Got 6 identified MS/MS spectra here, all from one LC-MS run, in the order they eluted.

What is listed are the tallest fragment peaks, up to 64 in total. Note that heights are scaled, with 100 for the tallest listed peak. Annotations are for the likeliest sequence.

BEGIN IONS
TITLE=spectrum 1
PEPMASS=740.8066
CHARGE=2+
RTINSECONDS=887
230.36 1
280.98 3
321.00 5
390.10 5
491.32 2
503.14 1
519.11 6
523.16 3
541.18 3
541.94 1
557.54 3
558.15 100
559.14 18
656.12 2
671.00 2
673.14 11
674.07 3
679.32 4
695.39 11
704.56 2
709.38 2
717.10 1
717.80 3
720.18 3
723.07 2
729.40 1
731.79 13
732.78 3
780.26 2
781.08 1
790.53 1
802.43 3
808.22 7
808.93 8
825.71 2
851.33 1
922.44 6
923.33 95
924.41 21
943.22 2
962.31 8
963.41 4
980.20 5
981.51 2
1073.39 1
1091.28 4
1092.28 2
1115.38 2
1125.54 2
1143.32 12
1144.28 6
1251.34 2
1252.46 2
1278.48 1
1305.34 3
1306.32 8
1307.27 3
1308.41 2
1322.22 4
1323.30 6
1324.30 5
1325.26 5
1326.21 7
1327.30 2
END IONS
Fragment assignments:
y4: 558.15
y5: 673.14
y8: 1091.28
b1: 390.10
b2: 519.11
b3: 679.32
b4: 808.22
b5: 923.33
b6: 980.20
b7: 1143.32
b8: 1306.32
y2-NH3: 321.00
y4-NH3: 541.18
a7: 1115.38
precursor-H2O(2+): 731.79
y4 isotope: 559.14
y5 isotope: 674.07
b5 isotope: 924.41
y8 isotope: 1092.28
b7 isotope: 1144.28
b8 isotope: 1307.27
Candidates: {"[TMT6plex]-C[Carbamidomethyl]EC[Carbamidomethyl]EDGYYR": "99%"}
Share of listed intensity explained: 72%
Cleavages seen: 8 of 8

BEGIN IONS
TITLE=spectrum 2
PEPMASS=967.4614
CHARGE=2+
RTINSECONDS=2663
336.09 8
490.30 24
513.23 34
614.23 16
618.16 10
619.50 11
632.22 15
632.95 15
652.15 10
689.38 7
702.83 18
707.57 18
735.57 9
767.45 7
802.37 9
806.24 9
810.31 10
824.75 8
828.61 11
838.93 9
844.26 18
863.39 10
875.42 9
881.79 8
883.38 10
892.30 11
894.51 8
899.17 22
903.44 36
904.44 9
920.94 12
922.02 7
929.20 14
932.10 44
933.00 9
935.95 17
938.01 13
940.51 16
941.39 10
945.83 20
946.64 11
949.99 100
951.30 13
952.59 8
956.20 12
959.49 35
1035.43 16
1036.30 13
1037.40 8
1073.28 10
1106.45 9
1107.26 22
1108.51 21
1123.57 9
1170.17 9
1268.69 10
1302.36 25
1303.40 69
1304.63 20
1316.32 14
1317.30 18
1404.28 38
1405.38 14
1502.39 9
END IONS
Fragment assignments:
y3: 490.30
y5: 689.38
y7: 875.42
y8: 1035.43
y9: 1106.45
b7: 632.22
b6-H2O: 513.23
b7-H2O: 614.23
b9-H2O: 810.31
y8 isotope: 1036.30
Candidates: {"[Acetyl]-SGGGTETPVAC[Carbamidomethyl]DAAQGGK[TMT6plex]": "90%"}
Share of listed intensity explained: 14%
Cleavages seen: 6 of 17

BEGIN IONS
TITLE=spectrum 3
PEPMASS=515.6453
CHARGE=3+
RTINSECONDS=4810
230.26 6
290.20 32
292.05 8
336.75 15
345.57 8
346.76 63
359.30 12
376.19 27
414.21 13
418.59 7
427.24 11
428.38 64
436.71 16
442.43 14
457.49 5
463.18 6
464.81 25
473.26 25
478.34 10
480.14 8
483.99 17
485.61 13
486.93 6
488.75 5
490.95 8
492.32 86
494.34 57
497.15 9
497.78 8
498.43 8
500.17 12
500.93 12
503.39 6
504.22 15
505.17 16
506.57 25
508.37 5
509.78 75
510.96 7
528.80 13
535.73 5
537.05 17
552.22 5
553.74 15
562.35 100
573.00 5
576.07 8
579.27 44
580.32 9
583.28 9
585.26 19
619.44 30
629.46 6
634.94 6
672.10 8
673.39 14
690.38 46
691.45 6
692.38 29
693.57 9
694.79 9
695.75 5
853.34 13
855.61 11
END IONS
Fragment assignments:
y1: 376.19
y2: 505.17
y3: 562.35
y4: 690.38
y4(2+): 345.57
y5: 853.34
y5(2+): 427.24
y7(2+): 552.22
b2: 442.43
b3: 579.27
b3(2+): 290.20
b4: 692.38
b4(2+): 346.76
b5: 855.61
b5(2+): 428.38
b6(2+): 492.32
b8(2+): 585.26
a2: 414.21
precursor-H2O(3+): 509.78
b3 isotope: 580.32
y4 isotope: 691.45
b4 isotope: 693.57
Candidates: {"[TMT6plex]-VLHLYQGEK[TMT6plex]": "99%"}
Share of listed intensity explained: 58%
Cleavages seen: 7 of 8

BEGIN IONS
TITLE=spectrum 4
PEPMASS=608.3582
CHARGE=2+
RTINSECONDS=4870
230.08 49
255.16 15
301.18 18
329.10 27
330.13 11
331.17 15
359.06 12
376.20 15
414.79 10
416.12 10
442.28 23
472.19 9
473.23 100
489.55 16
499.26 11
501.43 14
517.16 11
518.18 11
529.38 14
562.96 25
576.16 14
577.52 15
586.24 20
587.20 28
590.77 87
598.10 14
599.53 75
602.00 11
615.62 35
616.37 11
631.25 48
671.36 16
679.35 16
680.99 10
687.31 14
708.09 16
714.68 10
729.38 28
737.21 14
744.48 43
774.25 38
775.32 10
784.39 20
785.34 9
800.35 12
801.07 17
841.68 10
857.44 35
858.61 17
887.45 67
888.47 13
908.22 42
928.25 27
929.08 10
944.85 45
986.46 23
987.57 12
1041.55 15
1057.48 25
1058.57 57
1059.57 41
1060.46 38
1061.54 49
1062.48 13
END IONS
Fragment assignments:
y5: 616.37
y7: 774.25
y8: 887.45
b1: 329.10
b2: 442.28
b3: 499.26
b5: 671.36
b6: 784.39
b8: 1041.55
y2-NH3: 255.16
a1: 301.18
precursor-H2O(2+): 599.53
y7 isotope: 775.32
b6 isotope: 785.34
y8 isotope: 888.47
Candidates: {"[TMT6plex]-VLGTALC[Carbamidomethyl]PR": "99%"}
Share of listed intensity explained: 23%
Cleavages seen: 7 of 8

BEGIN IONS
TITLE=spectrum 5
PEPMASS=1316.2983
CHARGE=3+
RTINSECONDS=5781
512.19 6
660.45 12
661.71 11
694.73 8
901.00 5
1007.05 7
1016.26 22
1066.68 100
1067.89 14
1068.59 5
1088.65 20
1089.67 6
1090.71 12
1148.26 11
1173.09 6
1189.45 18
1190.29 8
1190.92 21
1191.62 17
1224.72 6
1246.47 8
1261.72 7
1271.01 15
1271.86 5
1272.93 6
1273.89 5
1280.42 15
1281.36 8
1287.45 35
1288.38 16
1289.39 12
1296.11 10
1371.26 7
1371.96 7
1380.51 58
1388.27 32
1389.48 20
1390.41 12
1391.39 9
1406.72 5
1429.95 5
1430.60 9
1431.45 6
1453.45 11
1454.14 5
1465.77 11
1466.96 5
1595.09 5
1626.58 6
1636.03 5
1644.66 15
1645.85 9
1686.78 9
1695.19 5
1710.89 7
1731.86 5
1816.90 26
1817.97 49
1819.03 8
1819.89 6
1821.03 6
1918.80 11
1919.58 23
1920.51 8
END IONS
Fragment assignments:
y6: 660.45
y13: 1287.45
y14(2+): 694.73
y27(2+): 1296.11
y30(2+): 1430.60
b10: 1088.65
b11: 1189.45
b18: 1816.90
b26(2+): 1280.42
b34(2+): 1644.66
b10 isotope: 1089.67
b11 isotope: 1190.29
y13 isotope: 1288.38
Candidates: {"[TMT6plex]-SATPATDGSATPATDGSVTPATDGSITPATDGSVTPATDR": "90%"}
Share of listed intensity explained: 23%
Cleavages seen: 7 of 39

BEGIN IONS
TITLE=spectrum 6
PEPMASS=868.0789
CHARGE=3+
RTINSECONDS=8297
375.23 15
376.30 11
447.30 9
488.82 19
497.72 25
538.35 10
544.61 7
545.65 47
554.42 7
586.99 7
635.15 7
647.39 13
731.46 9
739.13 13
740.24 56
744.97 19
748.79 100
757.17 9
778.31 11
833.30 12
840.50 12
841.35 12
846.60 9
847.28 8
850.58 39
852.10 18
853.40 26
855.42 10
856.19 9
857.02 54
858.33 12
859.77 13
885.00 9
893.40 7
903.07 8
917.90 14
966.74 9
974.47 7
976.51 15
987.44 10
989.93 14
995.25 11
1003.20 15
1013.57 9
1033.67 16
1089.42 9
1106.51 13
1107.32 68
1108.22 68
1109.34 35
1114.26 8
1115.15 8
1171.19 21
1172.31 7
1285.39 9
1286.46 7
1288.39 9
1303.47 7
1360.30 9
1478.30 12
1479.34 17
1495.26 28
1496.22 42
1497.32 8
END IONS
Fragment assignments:
y3: 375.23
y4: 538.35
y7: 853.40
y11: 1285.39
y13(2+): 748.79
y15(2+): 855.42
b4: 647.39
b5: 778.31
b6: 893.40
b6(2+): 447.30
b8: 1107.32
b8(2+): 554.42
b12(2+): 744.97
b16(2+): 989.93
b8-H2O: 1089.42
y11 isotope: 1286.46
Candidates: {"[TMT6plex]-EAC[Carbamidomethyl]GMDTLPLNGNFNNSYSLR": "99%"}
Share of listed intensity explained: 29%
Cleavages seen: 10 of 20

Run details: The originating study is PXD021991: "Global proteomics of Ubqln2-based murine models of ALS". Species listed for the study: Homo sapiens and Mus musculus. Recorded for this sample: material: hippocampus; tmt channels: Ubqln2 knockout and wild type littermates mixed; method: TMT10-plex SPS-MS3, Orbitrap Fusion; fraction: 4. Proteolytic enzyme: trypsin. Tandem mass spectra were obtained by CID. MS2 resolution: low (0.5 m/z tolerance).